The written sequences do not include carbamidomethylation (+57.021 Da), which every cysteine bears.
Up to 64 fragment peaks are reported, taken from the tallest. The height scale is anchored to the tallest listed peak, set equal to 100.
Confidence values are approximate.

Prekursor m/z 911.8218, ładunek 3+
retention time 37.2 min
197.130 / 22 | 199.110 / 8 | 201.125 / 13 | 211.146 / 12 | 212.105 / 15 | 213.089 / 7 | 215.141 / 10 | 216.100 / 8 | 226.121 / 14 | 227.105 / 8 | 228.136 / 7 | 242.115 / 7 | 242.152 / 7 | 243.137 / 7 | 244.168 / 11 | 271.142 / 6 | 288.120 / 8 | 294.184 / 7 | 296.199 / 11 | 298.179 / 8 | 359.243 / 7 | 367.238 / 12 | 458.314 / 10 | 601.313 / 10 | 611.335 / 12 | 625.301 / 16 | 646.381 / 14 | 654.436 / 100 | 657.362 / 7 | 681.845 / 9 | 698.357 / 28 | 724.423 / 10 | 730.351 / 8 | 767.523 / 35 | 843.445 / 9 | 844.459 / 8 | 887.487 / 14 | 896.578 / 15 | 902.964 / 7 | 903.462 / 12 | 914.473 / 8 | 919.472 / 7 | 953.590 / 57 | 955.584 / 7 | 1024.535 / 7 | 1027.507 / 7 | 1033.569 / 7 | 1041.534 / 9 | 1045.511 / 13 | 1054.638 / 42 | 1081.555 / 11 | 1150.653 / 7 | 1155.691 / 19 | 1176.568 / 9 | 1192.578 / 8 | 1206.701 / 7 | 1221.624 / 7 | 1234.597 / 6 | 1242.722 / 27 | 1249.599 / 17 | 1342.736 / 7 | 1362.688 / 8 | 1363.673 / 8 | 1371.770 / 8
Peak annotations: 359.24 -> y3 +AIR, 458.31 -> y4 +V, 654.44 -> y6 +PV, 767.52 -> y7 +I, 896.58 -> y8 +E, 953.59 -> y9 +G, 1054.64 -> y10 +T, 1155.69 -> y11 +T, 1242.72 -> y12 +S, 1371.77 -> y13 +E, 601.31 -> b5, 730.35 -> b6 +E, 843.45 -> b7 +L, 1045.51 -> b9 +SD, 1192.58 -> b10 +F, 1249.60 -> b11 +G, 625.30 -> b11++, 1362.69 -> b12 +L, 681.85 -> b12++, 1027.51 -> b9-H2O, 197.13 -> internal PV, 201.13 -> internal LS, 211.15 -> internal IP, 215.14 -> internal EL-CO, 243.14 -> internal EL, 296.20 -> internal PVV, 367.24 -> internal PVVA
Suggested sequence: KTFSHELSDFGLESTTGEIPVVAIR
Chance of being right: 99%
Alternatives: none
Explained intensity: 60%
Backbone bonds with an ion: 16 of 24
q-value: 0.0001
Order taken from the database: K1-H5, S8-D9, P20-V21, A23-R25

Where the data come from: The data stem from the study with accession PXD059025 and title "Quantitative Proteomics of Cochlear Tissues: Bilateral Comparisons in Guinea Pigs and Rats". The study covers Rattus norvegicus and Cavia porcellus. The sample: run type: fraction series; material: cochlea (whole tissue); health: healthy; extract: SDS-PAGE in-gel trypsin digest; fraction: gel slice 4. The peptides come from proteins digested with trypsin. The fragmentation method was HCD, and the measurements were made on Q Exactive.